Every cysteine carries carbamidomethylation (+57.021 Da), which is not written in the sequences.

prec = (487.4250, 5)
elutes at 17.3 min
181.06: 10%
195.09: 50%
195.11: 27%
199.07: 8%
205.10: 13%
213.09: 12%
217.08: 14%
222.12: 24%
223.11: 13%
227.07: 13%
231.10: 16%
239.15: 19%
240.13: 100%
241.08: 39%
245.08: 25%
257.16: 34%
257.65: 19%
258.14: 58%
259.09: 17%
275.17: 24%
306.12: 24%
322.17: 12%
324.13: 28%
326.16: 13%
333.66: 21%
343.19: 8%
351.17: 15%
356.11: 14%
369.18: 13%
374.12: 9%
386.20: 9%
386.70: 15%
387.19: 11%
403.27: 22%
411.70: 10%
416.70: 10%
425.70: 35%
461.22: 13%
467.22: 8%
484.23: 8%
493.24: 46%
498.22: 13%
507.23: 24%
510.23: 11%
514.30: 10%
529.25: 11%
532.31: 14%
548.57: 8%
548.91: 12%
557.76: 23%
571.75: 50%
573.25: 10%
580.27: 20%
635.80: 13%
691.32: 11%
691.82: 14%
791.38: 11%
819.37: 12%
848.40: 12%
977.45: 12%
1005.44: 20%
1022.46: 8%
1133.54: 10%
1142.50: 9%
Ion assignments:
| m/z | ion |
|---|---|
| 275.17 | y2 |
| 403.27 | y3 |
| 532.31 | y4 |
| 195.09 | b2 |
| 324.13 | b3 |
| 333.66 | b5^2+ |
| 425.70 | b7^2+ |
| 507.23 | b8^2+ |
| 1142.50 | b9 |
| 571.75 | b9^2+ |
| 635.80 | b10^2+ |
| 467.22 | b11^3+ |
| 510.23 | b12^3+ |
| 548.57 | b13^3+ |
| 257.16 | y2-18 |
| 258.14 | y2-17 |
| 514.30 | y4-18 |
| 257.65 | y4-18^2+ |
| 322.17 | y5-18^2+ |
| 386.70 | y6-18^2+ |
| 573.25 | y9-18^2+ |
| 306.12 | b3-18 |
| 416.70 | b7-18^2+ |
| 498.22 | b8-18^2+ |
| 691.32 | b11-18^2+ |
| 217.08 | int ED-28 |
| 227.07 | int ED-18 |
| 231.10 | int EE-28 |
| 241.08 | int EE-18 |
| 245.08 | int ED |
| 259.09 | int EE |
| 343.19 | int WR |
| 356.11 | int EED-18 |
| 374.12 | int EED |
| 529.25 | int GEWR |
| 548.91 | b13^3+ 13C |
| 691.82 | b11-18^2+ 13C |
Top candidate: HGEWRPSYEKEEDEEEKQK
Estimated probability: 0.99
Alternative assignments: none
Modifications: none
Molecular formula: C104H153N29O39
Theoretical neutral mass: 2432.0880 Da
Error: +0.2 ppm
Measured neutral mass: 2432.089 Da
Stretches of unproven order: H1-G2, W4-R5, P6-S7, Q18-K19

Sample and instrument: Digestion enzyme: trypsin. Method used for fragmentation: HCD.